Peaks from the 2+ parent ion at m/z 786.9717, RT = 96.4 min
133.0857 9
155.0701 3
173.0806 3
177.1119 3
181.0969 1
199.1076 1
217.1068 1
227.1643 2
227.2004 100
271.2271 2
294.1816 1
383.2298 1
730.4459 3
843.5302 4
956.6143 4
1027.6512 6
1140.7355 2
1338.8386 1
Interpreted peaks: 1027.65 is y9; 956.61 is y8; 843.53 is y7; 730.45 is y6; 1140.74 is y10; 1338.84 is y12
Peptide call: FSPTIALLQ(+0.98)TLLVR - good, 85%
Modified residues: deamidation on Q9; Theoretical neutral mass: 1571.9287 Da; Share of listed intensity explained: 14%; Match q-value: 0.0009; Precursor neutral mass: 1571.929 Da

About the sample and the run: The sample was obtained from Drosophila melanogaster. Sample conditions: material: ovary; genotype: transgenic Zucchini-TurboID; treatment: bait: Zucchini-TurboID; extract: streptavidin-enriched biotinylated peptides. The proteins had been digested by trypsin. Instrument and fragmentation method: Orbitrap Eclipse, HCD.